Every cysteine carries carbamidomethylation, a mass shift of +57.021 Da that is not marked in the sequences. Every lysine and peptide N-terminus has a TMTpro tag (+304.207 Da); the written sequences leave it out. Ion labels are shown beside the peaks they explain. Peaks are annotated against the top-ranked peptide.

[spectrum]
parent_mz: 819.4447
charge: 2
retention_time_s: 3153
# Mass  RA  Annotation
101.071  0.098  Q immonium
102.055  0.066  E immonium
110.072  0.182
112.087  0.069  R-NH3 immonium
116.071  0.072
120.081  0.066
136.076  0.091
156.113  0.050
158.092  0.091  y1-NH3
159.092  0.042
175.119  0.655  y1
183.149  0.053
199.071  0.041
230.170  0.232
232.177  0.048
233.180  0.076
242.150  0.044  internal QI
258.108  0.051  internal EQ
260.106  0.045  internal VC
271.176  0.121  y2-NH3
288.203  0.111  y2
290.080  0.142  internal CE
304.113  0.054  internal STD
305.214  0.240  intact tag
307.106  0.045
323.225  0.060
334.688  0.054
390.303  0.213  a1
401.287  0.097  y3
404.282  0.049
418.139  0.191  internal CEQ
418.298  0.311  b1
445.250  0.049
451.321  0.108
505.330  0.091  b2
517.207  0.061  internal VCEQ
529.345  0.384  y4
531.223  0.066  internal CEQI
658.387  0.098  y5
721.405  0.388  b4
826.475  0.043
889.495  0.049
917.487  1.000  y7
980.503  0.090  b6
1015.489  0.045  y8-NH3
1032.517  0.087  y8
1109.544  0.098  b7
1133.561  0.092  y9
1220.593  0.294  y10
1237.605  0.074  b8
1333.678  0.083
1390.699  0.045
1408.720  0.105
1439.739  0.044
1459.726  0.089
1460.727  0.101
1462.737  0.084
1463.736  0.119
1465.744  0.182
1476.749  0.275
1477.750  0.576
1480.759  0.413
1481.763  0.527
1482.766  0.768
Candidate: LSTDVCEQILR (prob. 99%)
Molecular formula: C63[13C]7H121N17[15N]2O23S
Explained intensity: 53%
Backbone bonds with an ion: 9 of 10
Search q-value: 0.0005
Source protein: F-actin-uncapping protein LRRC16A (CARMIL1, Q5VZK9)

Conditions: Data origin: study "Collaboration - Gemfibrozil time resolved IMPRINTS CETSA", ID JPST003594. Species of origin: Homo sapiens. Recorded for this sample: strain: PC3; fraction: 8. Digestion: trypsin. Tandem mass spectra were obtained on Q Exactive by means of HCD fragmentation.